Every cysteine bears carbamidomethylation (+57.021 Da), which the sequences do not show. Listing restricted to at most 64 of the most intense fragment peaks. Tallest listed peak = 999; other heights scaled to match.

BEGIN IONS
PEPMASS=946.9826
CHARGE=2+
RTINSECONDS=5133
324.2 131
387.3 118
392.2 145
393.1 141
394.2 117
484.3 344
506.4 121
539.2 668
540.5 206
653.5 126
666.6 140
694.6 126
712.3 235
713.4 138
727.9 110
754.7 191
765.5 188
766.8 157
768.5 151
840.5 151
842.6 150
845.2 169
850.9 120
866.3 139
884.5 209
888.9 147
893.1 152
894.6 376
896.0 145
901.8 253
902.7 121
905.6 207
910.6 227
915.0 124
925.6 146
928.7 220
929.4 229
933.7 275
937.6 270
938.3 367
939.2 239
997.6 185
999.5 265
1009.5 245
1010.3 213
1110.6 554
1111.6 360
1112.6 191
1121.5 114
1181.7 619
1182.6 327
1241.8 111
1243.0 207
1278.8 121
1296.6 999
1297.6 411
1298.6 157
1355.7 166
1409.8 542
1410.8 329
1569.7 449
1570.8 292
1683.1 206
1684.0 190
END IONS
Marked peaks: 392.2 y4, 539.2 y5 +F, 765.5 y7 +LL, 894.6 y8 +E, 1009.5 y9 +D, 1110.6 y10 +T, 1181.7 y11 +A, 1296.6 y12 +D, 1409.8 y13 +L, 1569.7 y14 +C, 324.2 b3 +PIL, 484.3 b4 +C, 712.3 b6 +LD, 884.5 b8 +AT, 999.5 b9 +D, 938.3 p-H2O++, 713.4 b6 13C, 1111.6 y10 13C, 1182.6 y11 13C, 1297.6 y12 13C, 1410.8 y13 13C, 1570.8 y14 13C
Top candidate: PILCLDATDELLFTGSK (confidence 99%)
Molecular formula: C84H137N19O28S | Monoisotopic mass: 1891.9601 Da | Precursor mass error: -5.0 ppm | Bond coverage: 10 of 16 | Source protein: Kinesin-like protein KIF21B (Kif21b, Q9QXL1) | Residues: 1312-1328 | Species: Mus musculus | Order not fixed by the main ion series: P1-L3, T14-K17

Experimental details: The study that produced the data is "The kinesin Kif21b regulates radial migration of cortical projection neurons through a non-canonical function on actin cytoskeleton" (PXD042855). Sample species: Mus musculus. Digestion: trypsin. For these measurements the instrument was Orbitrap Exploris 480 and fragmentation was done by CID. The fragment scans are low resolution (about ±0.5 m/z).